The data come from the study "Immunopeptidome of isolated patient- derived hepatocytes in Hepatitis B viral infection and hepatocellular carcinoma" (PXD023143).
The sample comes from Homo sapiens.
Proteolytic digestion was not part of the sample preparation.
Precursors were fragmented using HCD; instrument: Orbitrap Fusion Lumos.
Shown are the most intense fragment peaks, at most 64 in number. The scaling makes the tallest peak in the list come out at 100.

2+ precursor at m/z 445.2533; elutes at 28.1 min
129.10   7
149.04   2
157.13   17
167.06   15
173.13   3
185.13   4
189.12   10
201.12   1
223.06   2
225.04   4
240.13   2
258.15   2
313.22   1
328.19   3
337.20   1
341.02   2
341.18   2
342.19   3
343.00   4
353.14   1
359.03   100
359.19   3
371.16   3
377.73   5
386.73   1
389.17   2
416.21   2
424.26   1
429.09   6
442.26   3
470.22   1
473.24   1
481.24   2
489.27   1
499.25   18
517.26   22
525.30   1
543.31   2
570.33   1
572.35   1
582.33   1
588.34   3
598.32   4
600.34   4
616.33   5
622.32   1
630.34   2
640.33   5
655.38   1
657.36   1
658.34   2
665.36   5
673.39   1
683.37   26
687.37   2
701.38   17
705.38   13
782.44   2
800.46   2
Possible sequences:
  AIKETGTVA [near certain, 99%]
PTMs: none
Calculated monoisotopic mass: 888.4916 Da
Precursor mass error: +0.4 ppm
Matched intensity: 34%
Bonds covered: 7 of 8
Precursor neutral mass: 888.492 Da
Interpreted peaks:
mz,ion
157.13,a2
185.13,b2
189.12,y2
240.13,internal GTV-H2O
258.15,internal GTV
313.22,b3
341.18,internal KET-H2O
342.19,b7-H2O^2+
359.19,internal KET
389.17,internal ETGT
416.21,internal KETG
424.26,b4-H2O
442.26,b4
525.30,b5-H2O
543.31,b5
582.33,b6-H2O
600.34,b6
673.39,a7
683.37,b7-H2O
687.37,y7-H2O
701.38,b7
705.38,y7
782.44,b8-H2O
800.46,b8